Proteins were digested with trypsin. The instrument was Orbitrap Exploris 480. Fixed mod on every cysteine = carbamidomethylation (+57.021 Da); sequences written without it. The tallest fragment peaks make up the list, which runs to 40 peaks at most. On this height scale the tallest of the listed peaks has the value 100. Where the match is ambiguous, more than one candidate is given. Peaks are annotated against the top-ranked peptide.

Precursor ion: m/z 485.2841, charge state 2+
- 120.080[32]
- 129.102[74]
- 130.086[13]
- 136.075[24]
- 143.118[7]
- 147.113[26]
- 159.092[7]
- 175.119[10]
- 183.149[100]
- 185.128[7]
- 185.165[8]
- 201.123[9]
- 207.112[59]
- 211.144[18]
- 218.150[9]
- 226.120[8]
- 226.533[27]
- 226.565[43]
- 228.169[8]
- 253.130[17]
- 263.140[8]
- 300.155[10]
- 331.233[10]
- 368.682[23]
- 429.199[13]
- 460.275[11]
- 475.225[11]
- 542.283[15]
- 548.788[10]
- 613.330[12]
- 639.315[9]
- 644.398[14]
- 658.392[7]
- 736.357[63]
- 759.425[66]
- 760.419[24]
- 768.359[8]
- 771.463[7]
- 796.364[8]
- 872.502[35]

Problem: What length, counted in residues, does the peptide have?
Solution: The peptide has 9 residues.

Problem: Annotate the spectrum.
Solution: 147.11 is y1+ +K | 218.15 is y2+ +A | 331.23 is y3+ +L | 460.28 is y4+ +E | 644.40 is y6+ +AI | 759.43 is y7+ +N[Deamidated] | 872.50 is y8+ +L | 211.14 is b2+ +PL | 129.10 is y1-H2O+ | 130.09 is y1-NH3+ | 201.12 is y2-NH3+ | 183.15 is a2+ | 300.16 is int(LN[Deamidated]A) | 429.20 is int(N[Deamidated]AIE)

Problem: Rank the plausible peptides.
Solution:
#1 PLN[Deamidated]AIELAK: 0.99

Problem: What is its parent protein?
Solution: Pyruvate ferredoxin oxidoreductase (CBS1_03510, A0ABX5QR03), residues 2 to 10.

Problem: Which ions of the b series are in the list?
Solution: b2.